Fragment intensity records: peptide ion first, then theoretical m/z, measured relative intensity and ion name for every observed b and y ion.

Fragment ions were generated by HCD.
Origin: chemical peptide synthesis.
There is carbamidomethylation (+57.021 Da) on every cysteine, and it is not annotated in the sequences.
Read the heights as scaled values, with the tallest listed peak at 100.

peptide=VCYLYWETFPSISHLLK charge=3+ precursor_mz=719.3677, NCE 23
260.106 [39] [b2]
423.170 [8] [b3]
447.774 [19] [y8^2]
521.308 [7] [y9^2]
536.254 [9] [b4]
699.317 [7] [b5]
729.393 [15] [y12^2]
810.925 [16] [y13^2]
867.467 [24] [y14^2]
885.396 [9] [b6]
894.541 [48] [y8]
948.998 [100] [y15^2]
1029.014 [21] [y16^2]
1041.609 [13] [y9]
1142.657 [10] [y10]

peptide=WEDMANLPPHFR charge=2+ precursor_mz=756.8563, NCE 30
175.119 [9] [y1]
316.129 [8] [b2]
322.187 [6] [y2]
431.156 [11] [b3]
556.299 [14] [y4]
562.197 [2] [b4]
633.234 [2] [b5]
653.352 [100] [y5]
766.436 [16] [y6]
860.361 [6] [b7]
880.479 [20] [y7]
951.516 [20] [y8]
1082.556 [9] [y9]
1197.583 [19] [y10]
1326.626 [3] [y11]

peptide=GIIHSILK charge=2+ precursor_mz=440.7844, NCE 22
147.113 [97] [y1]
171.113 [34] [b2]
260.197 [16] [y2]
284.197 [15] [b3]
355.732 [100] [y6^2]
421.256 [10] [b4]
460.313 [25] [y4]
597.372 [60] [y5]
621.372 [17] [b6]
710.456 [73] [y6]
734.456 [37] [b7]

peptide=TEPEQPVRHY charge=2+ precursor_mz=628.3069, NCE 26
182.081 [1] [y1]
231.098 [7] [b2]
319.140 [2] [y2]
328.150 [1] [b3]
400.214 [1] [y6^2]
457.193 [1] [b4]
464.735 [1] [y7^2]
475.241 [2] [y3]
513.262 [100] [y8^2]
537.770 [2] [b9^2]
574.310 [1] [y4]
577.783 [1] [y9^2]
585.251 [2] [b5]
671.362 [13] [y5]
781.373 [1] [b7]
799.421 [4] [y6]
928.464 [2] [y7]
937.474 [1] [b8]
1025.516 [14] [y8]
1074.533 [1] [b9]